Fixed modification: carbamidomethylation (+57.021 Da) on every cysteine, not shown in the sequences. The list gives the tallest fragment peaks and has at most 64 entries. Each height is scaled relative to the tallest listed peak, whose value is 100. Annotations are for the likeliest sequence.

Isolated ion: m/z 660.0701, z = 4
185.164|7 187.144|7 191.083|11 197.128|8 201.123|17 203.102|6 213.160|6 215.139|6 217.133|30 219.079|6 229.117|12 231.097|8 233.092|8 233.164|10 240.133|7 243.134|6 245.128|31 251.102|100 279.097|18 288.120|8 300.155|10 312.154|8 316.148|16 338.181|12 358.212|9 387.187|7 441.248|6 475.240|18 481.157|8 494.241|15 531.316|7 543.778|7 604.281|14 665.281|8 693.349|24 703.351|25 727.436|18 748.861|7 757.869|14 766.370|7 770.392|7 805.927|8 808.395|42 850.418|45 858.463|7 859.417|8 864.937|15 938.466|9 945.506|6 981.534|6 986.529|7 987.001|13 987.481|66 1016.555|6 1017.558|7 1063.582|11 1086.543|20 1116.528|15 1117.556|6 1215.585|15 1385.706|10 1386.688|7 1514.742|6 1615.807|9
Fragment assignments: y2 (338.181), y3 (475.240), y4 (604.281), y5 (703.351), y6 (850.418), y7 (987.481), y7(2+) (494.241), y8 (1086.543), y8(2+) (543.778), y9 (1215.585), y11 (1385.706), y11(2+) (693.349), y12 (1514.742), y12(2+) (757.869), y13 (1615.807), y13(2+) (808.395), y14(2+) (864.937), y15(2+) (938.466), y16(2+) (987.001), b2 (279.097), b4 (481.157), b6 (665.281), y12-18(2+) (748.861), a2 (251.102), int. IT-28 (187.144), int. IT-18 (197.128), int. DL-28 (201.123), int. TE-28 (203.102), int. IT (215.139), int. PF-28 (217.133), int. DL (229.117), int. TE (231.097), int. LE (243.134), int. PF (245.128), int. TEG (288.120), int. DLA (300.155), int. SDL (316.148), int. PFI (358.212), int. SDLA (387.187)
Shortlist:
1. DYSDLAPFITEGLEVHFVEHYR (confidence 0.99)
Modifications: none | Calculated mass: 2636.2547 Da | Error: -1.3 ppm | Share of listed intensity explained: 78% | Cleavages seen: 16 of 21 | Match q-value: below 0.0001 | Protein match: Lon protease homolog, mitochondrial (Lonp1, Q8CGK3) | Protein positions: 908-929 | Taxon: Mus musculus | Neutral mass: 2636.251 Da

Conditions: Source species: Mus musculus. Sample conditions: genotype: wild type. The peptides come from proteins digested with trypsin. Instrument: Q Exactive Plus, HCD.